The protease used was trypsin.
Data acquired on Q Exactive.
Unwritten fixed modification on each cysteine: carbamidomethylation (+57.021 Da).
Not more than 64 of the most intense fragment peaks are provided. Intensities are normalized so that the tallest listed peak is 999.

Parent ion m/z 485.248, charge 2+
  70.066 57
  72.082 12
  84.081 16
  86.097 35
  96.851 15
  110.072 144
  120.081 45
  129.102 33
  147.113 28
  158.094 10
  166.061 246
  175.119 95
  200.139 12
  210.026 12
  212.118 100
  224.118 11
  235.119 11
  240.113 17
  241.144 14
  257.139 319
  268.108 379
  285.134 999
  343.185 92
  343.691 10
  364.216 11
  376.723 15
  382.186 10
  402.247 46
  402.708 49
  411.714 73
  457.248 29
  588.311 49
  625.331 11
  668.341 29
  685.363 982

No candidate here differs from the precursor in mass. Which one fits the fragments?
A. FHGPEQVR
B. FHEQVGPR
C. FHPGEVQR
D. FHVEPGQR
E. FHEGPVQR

The answer is C. Looking at matched b and y ions, we get 6 for A, 5 for B, 8 for C, 6 for D and 6 for E.

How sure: firm, 99%
Marked peaks: 70.066 imm(P); 72.082 imm(V); 110.072 imm(H); 120.081 imm(F); 158.094 y1-NH3+; 175.119 y1+; 235.119 int. HP; 257.139 a2+; 285.134 b2+; 343.185 y6++; 382.186 b3+; 402.247 y3+; 402.708 y7-H2O++; 411.714 y7++; 588.311 y5+; 668.341 y6-NH3+; 685.363 y6+